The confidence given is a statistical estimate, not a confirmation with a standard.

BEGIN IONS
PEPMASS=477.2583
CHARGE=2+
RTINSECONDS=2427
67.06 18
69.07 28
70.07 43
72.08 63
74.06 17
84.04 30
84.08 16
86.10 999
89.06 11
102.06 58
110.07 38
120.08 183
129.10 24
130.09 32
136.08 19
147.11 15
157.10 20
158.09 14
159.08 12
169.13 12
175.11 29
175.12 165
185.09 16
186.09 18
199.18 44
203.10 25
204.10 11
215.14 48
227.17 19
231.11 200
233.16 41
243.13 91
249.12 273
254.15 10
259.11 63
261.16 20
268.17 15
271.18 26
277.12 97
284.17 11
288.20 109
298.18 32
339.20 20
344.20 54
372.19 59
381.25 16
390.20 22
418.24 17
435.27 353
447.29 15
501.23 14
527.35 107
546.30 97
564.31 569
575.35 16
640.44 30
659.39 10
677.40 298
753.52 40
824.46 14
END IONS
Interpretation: EFIEFIR
Assignment confidence: 99%
Modifications: none
Monoisotopic mass: 952.5018 Da
Error: +0.2 ppm
Bonds covered: 6 of 6
Protein: 6-phosphogluconate dehydrogenase, decarboxylating (NEZAVI_LOCUS5388, A0A9P0ECU4)
Fragment assignments: 175.12 -> y1 +R, 288.20 -> y2 +I, 435.27 -> y3 +F, 564.31 -> y4 +E, 677.40 -> y5 +I, 339.20 -> y5++, 824.46 -> y6 +F, 277.12 -> b2 +EF, 390.20 -> b3 +I, 158.09 -> y1-NH3, 271.18 -> y2-NH3, 418.24 -> y3-NH3, 546.30 -> y4-H2O, 659.39 -> y5-H2O, 259.11 -> b2-H2O, 372.19 -> b3-H2O, 501.23 -> b4-H2O, 102.06 -> a1, 249.12 -> a2, 215.14 -> int(IE-CO), 233.16 -> int(FI-CO), 243.13 -> int(IE), 261.16 -> int(FI), 84.04 -> imm E-H2O, 86.10 -> imm L/I, 120.08 -> imm F

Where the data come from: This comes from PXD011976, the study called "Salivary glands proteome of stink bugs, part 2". Species of origin: Nezara viridula. Cleavage enzyme: trypsin. Acquisition instrument: Q Exactive Plus.